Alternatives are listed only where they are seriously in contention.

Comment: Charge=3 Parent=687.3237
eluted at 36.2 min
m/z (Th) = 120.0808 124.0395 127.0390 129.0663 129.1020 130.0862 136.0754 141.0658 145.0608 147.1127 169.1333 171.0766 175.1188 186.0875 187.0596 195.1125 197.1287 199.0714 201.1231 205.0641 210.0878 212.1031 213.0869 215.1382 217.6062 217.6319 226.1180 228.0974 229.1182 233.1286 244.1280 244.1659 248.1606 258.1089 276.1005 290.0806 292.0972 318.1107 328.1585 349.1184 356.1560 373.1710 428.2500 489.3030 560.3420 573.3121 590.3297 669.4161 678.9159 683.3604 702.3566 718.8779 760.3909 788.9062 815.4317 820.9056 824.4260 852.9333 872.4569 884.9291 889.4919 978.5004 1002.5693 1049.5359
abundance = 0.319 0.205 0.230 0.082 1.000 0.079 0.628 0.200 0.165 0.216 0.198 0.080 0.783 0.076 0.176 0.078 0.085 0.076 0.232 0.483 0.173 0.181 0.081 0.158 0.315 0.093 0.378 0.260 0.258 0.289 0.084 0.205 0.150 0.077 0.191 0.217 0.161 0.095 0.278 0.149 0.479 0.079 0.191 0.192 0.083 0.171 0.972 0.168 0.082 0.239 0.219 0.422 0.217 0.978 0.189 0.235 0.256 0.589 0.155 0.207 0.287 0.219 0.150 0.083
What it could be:
- SGM(ox)GAGM(ox)AADLAYIESATRR: probable
Mods: oxidation on M3 and oxidation on M7
Molecular formula: C83H138N26O31S2
Calculated monoisotopic mass: 2058.9463 Da
Intensity explained: 41%
Bonds covered: 7 of 19
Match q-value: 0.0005
Precursor neutral mass: 2058.949 Da
Annotation:
- 136.08: immonium Y
- 145.06: b2
- 175.12: y1
- 186.09: internal GAG
- 228.10: b3-64
- 258.11: internal AAD
- 276.10: internal M(ox)GA
- 292.10: b3
- 349.12: b4
- 356.16: b5-64
- 573.31: y5-17
- 683.36: y12^2
- 702.36: y6-17
- 718.88: y13^2
- 788.91: y15-64^2
- 815.43: y7-17
- 820.91: y15^2
- 852.93: y17-64^2
- 884.93: y17^2
- 978.50: y8-17
- 1049.54: y9-17

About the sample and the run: The peptides come from proteins digested with trypsin. The fragmentation method was HCD, and the measurements were made on Q Exactive.